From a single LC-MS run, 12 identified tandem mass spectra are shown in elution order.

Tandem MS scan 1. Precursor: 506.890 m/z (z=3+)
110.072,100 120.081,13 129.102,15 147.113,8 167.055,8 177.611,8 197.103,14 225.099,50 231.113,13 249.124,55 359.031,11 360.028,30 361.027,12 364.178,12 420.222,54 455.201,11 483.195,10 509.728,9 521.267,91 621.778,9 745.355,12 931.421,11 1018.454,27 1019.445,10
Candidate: EFSHSGESHTGSTR
Probability: 90%
Calculated monoisotopic mass: 1517.6495 Da | Residues the ladder does not order: E1-F2, S3-H4, G6-E7, S8-H9, G11-R14
Fragment annotation: 420.222 -> y4, 521.267 -> y5 +T, 745.355 -> y7 +SH, 931.421 -> y9 +GE, 1018.454 -> y10 +S, 509.728 -> y10^2, 621.778 -> y12^2 +SH, 364.178 -> y7-H2O^2, 483.195 -> b4-H2O, 249.124 -> a2, 197.103 -> internal-SH-CO, 225.099 -> internal-SH, 110.072 -> imm(H), 120.081 -> imm(F)

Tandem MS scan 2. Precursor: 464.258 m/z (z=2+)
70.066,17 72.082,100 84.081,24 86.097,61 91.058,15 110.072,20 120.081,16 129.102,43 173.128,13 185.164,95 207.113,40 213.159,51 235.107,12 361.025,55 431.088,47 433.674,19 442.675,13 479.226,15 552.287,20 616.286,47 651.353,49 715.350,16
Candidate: VLVHM(ox)GQK
Probability: 90%
Calculated monoisotopic mass: 926.5008 Da | Residues the ladder does not order: V1-L2, M5-K8
Fragment annotation: 479.226 -> y4, 616.286 -> y5 +H, 715.350 -> y6 +V, 213.159 -> b2 +VL, 129.102 -> y1-H2O, 552.287 -> y5-CH4SO, 651.353 -> y6-CH4SO, 185.164 -> a2, 72.082 -> imm(V), 84.081 -> imm(K-NH3), 86.097 -> imm(L/I), 110.072 -> imm(H)

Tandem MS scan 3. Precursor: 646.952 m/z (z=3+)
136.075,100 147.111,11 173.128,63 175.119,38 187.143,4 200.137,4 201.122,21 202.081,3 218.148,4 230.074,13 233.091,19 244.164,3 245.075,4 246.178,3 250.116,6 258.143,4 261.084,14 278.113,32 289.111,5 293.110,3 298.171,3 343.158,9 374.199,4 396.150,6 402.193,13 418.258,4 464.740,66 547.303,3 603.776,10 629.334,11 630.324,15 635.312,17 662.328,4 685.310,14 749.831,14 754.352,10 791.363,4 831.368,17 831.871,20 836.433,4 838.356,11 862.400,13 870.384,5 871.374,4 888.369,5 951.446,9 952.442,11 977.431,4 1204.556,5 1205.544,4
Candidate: YNYEYYDHRPFTDR
Probability: 99%
Calculated monoisotopic mass: 1937.8333 Da | Residues the ladder does not order: Y1-N2, Y6-D7, H8-R9, P10-D13
Fragment annotation: 175.119 -> y1 +R, 635.312 -> y5, 464.740 -> y7^2 +HR, 603.776 -> y9^2 +YD, 685.310 -> y10^2 +Y, 749.831 -> y11^2 +E, 831.368 -> y12^2 +Y, 278.113 -> b2 +YN, 261.084 -> b2-NH3, 250.116 -> a2, 293.110 -> internal-YE, 136.075 -> imm(Y), 831.871 -> y12^2 M+1

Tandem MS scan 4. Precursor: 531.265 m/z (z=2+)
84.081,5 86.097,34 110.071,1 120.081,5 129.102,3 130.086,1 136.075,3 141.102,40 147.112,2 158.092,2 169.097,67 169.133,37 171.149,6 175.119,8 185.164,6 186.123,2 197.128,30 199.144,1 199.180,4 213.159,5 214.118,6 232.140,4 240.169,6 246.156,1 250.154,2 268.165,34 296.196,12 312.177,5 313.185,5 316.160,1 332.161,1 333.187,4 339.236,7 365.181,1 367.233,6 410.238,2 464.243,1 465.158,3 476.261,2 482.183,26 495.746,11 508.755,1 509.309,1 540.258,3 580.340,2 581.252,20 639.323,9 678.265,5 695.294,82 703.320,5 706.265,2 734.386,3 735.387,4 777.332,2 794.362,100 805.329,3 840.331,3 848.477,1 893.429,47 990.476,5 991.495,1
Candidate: APVVNVC(mmts)TGR
Probability: 99%
Calculated monoisotopic mass: 1060.5158 Da | Residues the ladder does not order: none
Fragment annotation: 175.119 -> y1 +R, 232.140 -> y2 +G, 333.187 -> y3 +T, 482.183 -> y4 +C(mmts), 581.252 -> y5 +V, 695.294 -> y6 +N, 794.362 -> y7 +V, 893.429 -> y8 +V, 990.476 -> y9 +P, 495.746 -> y9^2, 169.097 -> b2 +AP, 268.165 -> b3 +V, 367.233 -> b4 +V, 580.340 -> b6 +NV, 158.092 -> y1-NH3, 316.160 -> y3-NH3, 465.158 -> y4-NH3, 678.265 -> y6-NH3, 777.332 -> y7-NH3, 250.154 -> b3-H2O, 141.102 -> a2, 240.169 -> a3, 339.236 -> a4, 169.133 -> internal-PV-CO, 171.149 -> internal-VV-CO, 186.123 -> internal-VN-CO, 197.128 -> internal-PV, 199.144 -> internal-VV, 214.118 -> internal-VN, 296.196 -> internal-PVV, 313.185 -> internal-VVN, 410.238 -> internal-PVVN, 509.309 -> internal-PVVNV

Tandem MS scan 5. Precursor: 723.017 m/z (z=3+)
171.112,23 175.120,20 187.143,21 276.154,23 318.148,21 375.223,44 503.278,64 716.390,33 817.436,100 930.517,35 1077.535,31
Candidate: GIM(ox)NISNTGGEM(ox)LTNVQVEK
Probability: 90%
Calculated monoisotopic mass: 2166.0297 Da | Residues the ladder does not order: G1-I2, N4-M12, N15-V16, E19-K20
Fragment annotation: 276.154 -> y2 +EK, 375.223 -> y3 +V, 503.278 -> y4 +Q, 716.390 -> y6 +NV, 817.436 -> y7 +T, 930.517 -> y8 +L, 171.112 -> b2 +GI, 318.148 -> b3 +M(ox)

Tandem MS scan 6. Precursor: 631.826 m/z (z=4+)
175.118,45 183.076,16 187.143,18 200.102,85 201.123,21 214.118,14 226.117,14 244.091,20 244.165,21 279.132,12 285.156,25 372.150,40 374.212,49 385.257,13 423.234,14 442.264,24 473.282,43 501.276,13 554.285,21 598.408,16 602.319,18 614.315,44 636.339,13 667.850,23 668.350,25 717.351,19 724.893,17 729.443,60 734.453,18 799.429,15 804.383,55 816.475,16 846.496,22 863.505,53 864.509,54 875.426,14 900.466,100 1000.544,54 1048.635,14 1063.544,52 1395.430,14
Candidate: RAGANSQATLHINITTASDEVAQR
Probability: 90%
Calculated monoisotopic mass: 2523.2790 Da | Residues the ladder does not order: R1-H11, I12-N13, I14-T16, A22-Q23
Fragment annotation: 175.118 -> y1 +R, 374.212 -> y3 +AQ, 473.282 -> y4 +V, 602.319 -> y5 +E, 717.351 -> y6 +D, 804.383 -> y7 +S, 875.426 -> y8 +A, 554.285 -> b11^2, 667.850 -> b13^2 +IN, 200.102 -> internal-AGA, 423.234 -> internal-ATLH, 442.264 -> internal-INIT, 668.350 -> b13^2 M+1

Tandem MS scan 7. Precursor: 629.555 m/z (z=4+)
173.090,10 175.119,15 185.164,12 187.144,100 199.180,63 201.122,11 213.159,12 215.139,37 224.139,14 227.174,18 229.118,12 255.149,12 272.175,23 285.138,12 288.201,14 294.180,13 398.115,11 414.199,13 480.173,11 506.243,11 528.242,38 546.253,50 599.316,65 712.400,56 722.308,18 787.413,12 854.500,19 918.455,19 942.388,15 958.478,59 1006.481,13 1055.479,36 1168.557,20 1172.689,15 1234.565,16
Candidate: LLM(ox)SDHQVDLINDSMQEFHVK
Probability: 90%
Calculated monoisotopic mass: 2514.1883 Da | Residues the ladder does not order: M3-D9, N12-S14, Q16-K21
Fragment annotation: 787.413 -> y6, 918.455 -> y7 +M, 1234.565 -> y10 +NDS, 227.174 -> b2 +LL, 1055.479 -> b9, 528.242 -> b9^2, 1168.557 -> b10 +L, 199.180 -> a2

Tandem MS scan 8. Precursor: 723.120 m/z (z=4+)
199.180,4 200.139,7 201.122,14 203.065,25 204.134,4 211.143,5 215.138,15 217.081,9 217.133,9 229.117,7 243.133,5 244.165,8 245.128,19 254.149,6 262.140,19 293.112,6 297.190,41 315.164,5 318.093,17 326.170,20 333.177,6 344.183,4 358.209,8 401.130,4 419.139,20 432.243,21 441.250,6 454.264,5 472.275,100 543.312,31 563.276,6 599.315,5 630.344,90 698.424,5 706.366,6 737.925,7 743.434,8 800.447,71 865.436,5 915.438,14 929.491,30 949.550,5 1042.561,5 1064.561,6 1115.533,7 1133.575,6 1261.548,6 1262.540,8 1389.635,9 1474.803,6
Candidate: SDDTPAKPSSSGMKPFLTLEGISAPLDK
Probability: 90%
Calculated monoisotopic mass: 2888.4477 Da | Residues the ladder does not order: S1-D2, P5-M13, P15-T18, P25-L26, D27-K28
Fragment annotation: 262.140 -> y2 +DK, 472.275 -> y4 +PL, 543.312 -> y5 +A, 630.344 -> y6 +S, 743.434 -> y7 +I, 800.447 -> y8 +G, 929.491 -> y9 +E, 1042.561 -> y10 +L, 203.065 -> b2 +SD, 318.093 -> b3 +D, 419.139 -> b4 +T, 1261.548 -> b13, 1389.635 -> b14 +K, 454.264 -> y4-H2O, 401.130 -> b4-H2O, 915.438 -> b18-H2O^2, 200.139 -> internal-AK, 201.122 -> internal-IS, 211.143 -> internal-PL, 215.138 -> internal-LT, 217.081 -> internal-DT, 217.133 -> internal-PF-CO, 229.117 -> internal-LD, 243.133 -> internal-LE, 245.128 -> internal-PF, 297.190 -> internal-PAK, 326.170 -> internal-PLD, 344.183 -> internal-TLE, 358.209 -> internal-PFL

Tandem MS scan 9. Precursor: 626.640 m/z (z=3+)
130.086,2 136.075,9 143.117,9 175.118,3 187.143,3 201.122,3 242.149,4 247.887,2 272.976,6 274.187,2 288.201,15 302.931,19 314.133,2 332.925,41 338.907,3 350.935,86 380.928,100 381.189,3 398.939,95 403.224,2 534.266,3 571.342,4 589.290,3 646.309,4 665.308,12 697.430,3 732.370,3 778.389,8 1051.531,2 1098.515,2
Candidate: IANETEGIGSQIMMDLR
Probability: 90%
Calculated monoisotopic mass: 1876.9023 Da | Residues the ladder does not order: I1-Q11
Fragment annotation: 175.118 -> y1 +R, 288.201 -> y2 +L, 403.224 -> y3 +D, 534.266 -> y4 +M, 665.308 -> y5 +M, 778.389 -> y6 +I, 381.189 -> y6-NH3^2

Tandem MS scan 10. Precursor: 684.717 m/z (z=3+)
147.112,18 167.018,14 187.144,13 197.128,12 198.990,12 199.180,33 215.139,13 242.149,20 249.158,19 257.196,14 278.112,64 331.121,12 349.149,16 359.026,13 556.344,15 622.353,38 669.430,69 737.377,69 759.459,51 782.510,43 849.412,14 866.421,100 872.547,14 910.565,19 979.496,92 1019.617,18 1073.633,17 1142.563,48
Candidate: KKGELILQYLEDSQFLK
Probability: 99%
Calculated monoisotopic mass: 2051.1303 Da | Residues the ladder does not order: G3-L5, S13-L16
Fragment annotation: 147.112 -> y1 +K, 622.353 -> y5, 737.377 -> y6 +D, 866.421 -> y7 +E, 979.496 -> y8 +L, 1142.563 -> y9 +Y, 257.196 -> b2 +KK, 556.344 -> b5 +GEL, 669.430 -> b6 +I, 782.510 -> b7 +L, 910.565 -> b8 +Q, 1073.633 -> b9 +Y, 242.149 -> internal-LQ, 331.121 -> internal-DSQ

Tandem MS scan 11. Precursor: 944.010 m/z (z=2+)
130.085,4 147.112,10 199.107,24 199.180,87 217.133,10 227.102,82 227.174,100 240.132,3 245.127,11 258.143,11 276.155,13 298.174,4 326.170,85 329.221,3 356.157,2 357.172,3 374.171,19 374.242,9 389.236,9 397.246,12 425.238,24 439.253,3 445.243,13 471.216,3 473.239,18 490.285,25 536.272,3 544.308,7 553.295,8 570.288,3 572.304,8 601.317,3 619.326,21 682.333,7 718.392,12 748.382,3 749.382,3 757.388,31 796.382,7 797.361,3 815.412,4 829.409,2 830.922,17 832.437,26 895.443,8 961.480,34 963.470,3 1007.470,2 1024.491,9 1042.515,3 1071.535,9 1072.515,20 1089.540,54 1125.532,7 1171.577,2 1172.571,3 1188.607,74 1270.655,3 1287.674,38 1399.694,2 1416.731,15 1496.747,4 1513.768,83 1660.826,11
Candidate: LIFPEVVQENVETLEK
Probability: 99%
Calculated monoisotopic mass: 1886.0037 Da | Residues the ladder does not order: P4-E5
Fragment annotation: 147.112 -> y1 +K, 276.155 -> y2 +E, 389.236 -> y3 +L, 490.285 -> y4 +T, 619.326 -> y5 +E, 718.392 -> y6 +V, 832.437 -> y7 +N, 961.480 -> y8 +E, 1089.540 -> y9 +Q, 1188.607 -> y10 +V, 1287.674 -> y11 +V, 1513.768 -> y13 +PE, 757.388 -> y13^2, 1660.826 -> y14 +F, 830.922 -> y14^2, 227.174 -> b2 +LI, 374.242 -> b3 +F, 130.085 -> y1-NH3, 258.143 -> y2-H2O, 601.317 -> y5-H2O, 815.412 -> y7-NH3, 1071.535 -> y9-H2O, 1072.515 -> y9-NH3, 536.272 -> y9-H2O^2, 1171.577 -> y10-NH3, 1270.655 -> y11-NH3, 1399.694 -> y12-NH3, 1496.747 -> y13-NH3, 748.382 -> y13-H2O^2, 199.180 -> a2, 199.107 -> internal-PE-CO, 217.133 -> internal-FP-CO, 227.102 -> internal-PE, 245.127 -> internal-FP, 326.170 -> internal-PEV, 356.157 -> internal-FPE-H2O, 374.171 -> internal-FPE, 425.238 -> internal-PEVV, 471.216 -> internal-VQEN, 473.239 -> internal-FPEV, 553.295 -> internal-PEVVQ, 682.333 -> internal-PEVVQE, 1172.571 -> y10-NH3 M+1

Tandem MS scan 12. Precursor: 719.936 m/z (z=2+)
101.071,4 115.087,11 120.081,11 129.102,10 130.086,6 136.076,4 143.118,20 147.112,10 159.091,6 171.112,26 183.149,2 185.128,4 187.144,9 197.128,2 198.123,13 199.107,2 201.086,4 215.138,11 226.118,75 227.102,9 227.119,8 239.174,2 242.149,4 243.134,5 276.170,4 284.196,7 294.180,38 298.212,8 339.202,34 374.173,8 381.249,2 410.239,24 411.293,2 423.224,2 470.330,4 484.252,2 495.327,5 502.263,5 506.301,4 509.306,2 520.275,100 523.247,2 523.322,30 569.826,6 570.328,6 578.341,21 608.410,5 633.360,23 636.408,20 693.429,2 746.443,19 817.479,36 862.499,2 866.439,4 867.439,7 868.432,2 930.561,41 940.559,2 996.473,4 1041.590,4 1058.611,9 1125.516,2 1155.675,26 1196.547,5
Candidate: GLLPQLAIIPEFK
Probability: 99%
Calculated monoisotopic mass: 1437.8595 Da | Residues the ladder does not order: G1-L2
Fragment annotation: 147.112 -> y1 +K, 294.180 -> y2 +F, 423.224 -> y3 +E, 520.275 -> y4 +P, 633.360 -> y5 +I, 746.443 -> y6 +I, 817.479 -> y7 +A, 930.561 -> y8 +L, 1155.675 -> y10 +PQ, 578.341 -> y10^2, 171.112 -> b2 +GL, 284.196 -> b3 +L, 381.249 -> b4 +P, 509.306 -> b5 +Q, 693.429 -> b7 +LA, 129.102 -> y1-H2O, 130.086 -> y1-NH3, 276.170 -> y2-H2O, 502.263 -> y4-H2O, 1041.590 -> y9-NH3, 569.826 -> y10-NH3^2, 143.118 -> a2, 185.128 -> internal-LA, 198.123 -> internal-PQ-CO, 199.107 -> internal-PE-CO, 226.118 -> internal-PQ, 227.102 -> internal-PE, 242.149 -> internal-QL, 298.212 -> internal-LAI, 339.202 -> internal-LPQ, 374.173 -> internal-PEF, 410.239 -> internal-PQLA, 411.293 -> internal-LAII, 523.322 -> internal-PQLAI, 636.408 -> internal-PQLAII, 101.071 -> imm(Q), 120.081 -> imm(F), 227.119 -> internal-PQ M+1, 570.328 -> y10-NH3^2 M+1

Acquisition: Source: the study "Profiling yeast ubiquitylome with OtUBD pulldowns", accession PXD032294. The biological source of the sample is Saccharomyces cerevisiae. Conditions of this sample: material: whole cell lysate, affinity pulldown eluate; medium: YPD; time: mid-exponential phase. Proteins were proteolysed with trypsin. Acquisition instrument: Q Exactive.